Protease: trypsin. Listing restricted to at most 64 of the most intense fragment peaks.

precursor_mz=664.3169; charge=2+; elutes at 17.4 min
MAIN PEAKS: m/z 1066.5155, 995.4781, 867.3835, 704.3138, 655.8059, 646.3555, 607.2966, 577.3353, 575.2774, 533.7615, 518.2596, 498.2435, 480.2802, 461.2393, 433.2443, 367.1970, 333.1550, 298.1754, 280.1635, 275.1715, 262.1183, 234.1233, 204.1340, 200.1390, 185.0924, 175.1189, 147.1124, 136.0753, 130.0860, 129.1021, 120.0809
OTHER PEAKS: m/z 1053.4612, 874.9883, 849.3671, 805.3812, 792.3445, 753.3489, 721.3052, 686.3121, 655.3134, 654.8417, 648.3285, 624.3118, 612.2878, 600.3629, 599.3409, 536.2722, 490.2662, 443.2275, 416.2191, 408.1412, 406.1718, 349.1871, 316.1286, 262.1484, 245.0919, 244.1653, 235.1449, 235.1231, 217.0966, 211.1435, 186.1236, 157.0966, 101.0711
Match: NFAKYEGNEAGK
Confidence: confident, 99%
Other contenders: n/a
Mods: none; Formula: C58H86N16O20; Calculated monoisotopic mass: 1326.6204 Da; Precursor mass error: -0.9 ppm; Share of listed intensity explained: 60%; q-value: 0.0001; Neutral mass: 1326.619 Da; Stretches of unproven order: N8-E9
Ions assigned:
ion	m/z
y1-H2O	129.1021
y8	867.3835
a2	234.1233
y2	204.1340
b2	262.1183
y9	995.4781
b3	333.1550
y1	147.1124
y10	1066.5155
parent-NH3^2	655.8059
y5	518.2596
y6	575.2774
internal-AK	200.1390
y3	275.1715
y7	704.3138
imm. F	120.0809
y11^2	607.2966
y10^2	533.7615
imm. Y	136.0753
y9^2	498.2435
y1-NH3	130.0860
y2-H2O	186.1236
b3-NH3	316.1286
parent-H2O^2	655.3134
y7-H2O	686.3121
b9	1053.4612
b2-NH3	245.0919
b5	624.3118
b6	753.3489
y8-H2O	849.3671